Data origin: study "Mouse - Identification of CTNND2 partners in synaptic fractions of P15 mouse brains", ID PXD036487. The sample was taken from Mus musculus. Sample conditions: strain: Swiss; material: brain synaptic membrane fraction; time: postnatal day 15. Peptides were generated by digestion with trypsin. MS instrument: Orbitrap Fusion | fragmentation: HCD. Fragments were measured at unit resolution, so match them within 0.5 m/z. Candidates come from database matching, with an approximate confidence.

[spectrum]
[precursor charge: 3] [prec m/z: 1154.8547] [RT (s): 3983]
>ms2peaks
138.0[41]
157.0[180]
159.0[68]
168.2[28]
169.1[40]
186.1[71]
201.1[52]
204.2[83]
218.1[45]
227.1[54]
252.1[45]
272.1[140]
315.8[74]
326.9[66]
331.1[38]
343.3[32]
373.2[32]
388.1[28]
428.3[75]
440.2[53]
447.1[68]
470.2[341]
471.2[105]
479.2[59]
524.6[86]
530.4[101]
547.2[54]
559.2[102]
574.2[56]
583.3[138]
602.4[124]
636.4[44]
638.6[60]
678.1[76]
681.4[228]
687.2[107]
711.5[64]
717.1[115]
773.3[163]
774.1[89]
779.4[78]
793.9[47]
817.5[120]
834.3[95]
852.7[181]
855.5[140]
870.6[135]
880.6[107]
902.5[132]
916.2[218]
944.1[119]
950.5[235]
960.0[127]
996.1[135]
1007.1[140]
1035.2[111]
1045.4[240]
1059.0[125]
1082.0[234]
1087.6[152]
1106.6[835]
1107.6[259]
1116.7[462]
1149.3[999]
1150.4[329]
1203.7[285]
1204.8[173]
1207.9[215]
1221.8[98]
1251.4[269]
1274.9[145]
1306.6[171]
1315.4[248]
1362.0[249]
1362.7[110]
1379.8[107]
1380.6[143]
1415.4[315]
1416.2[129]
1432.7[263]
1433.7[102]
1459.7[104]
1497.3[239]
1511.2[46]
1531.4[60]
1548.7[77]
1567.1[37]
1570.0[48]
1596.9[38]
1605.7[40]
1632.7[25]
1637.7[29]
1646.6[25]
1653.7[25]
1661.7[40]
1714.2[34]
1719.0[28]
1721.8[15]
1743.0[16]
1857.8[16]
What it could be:
- DSQDTSAEQSDHDDEVASLASASGGFGSKIPTPR - confident, 99%
Matched intensity: 49% | Backbone bonds with an ion: 21 of 33 | From protein: Enhancer of mRNA-decapping protein 4 (Edc4, Q3UJB9) | Location: 875-908 | Observed mass: 3461.542 Da | Stretches of unproven order: D1-S2, D4-T5, D11-V16, S18-L19, S21-A22, G25-F26, G27-S28, P33-R34
Interpreted peaks: p-H2O(3+) 1149.3 | y11 1116.7 | y4 470.2 | y28(2+) 1415.4 | y12 1203.7 | y25(2+) 1251.4 | y15 1432.7 | y26(2+) 1315.4 | b30(2+) 1497.3 | b18-H2O(2+) 950.5 | y14(2+) 681.4 | b17(2+) 916.2 | y24(2+) 1207.9 | y18(2+) 852.7 | y12 isotope 1204.8 | y32(3+) 1087.6 | y8 855.5 | y2 272.1 | y5 583.3 | y12(2+) 602.4 | y28(3+) 944.1 | y15(2+) 717.1 | y27(2+) 1379.8 | b16(2+) 880.6 | y4 isotope 471.2 | y15 isotope 1433.7 | y10(2+) 530.4 | b8 834.3 | y6 711.5 | b5 547.2 | b3 331.1 | y3 373.2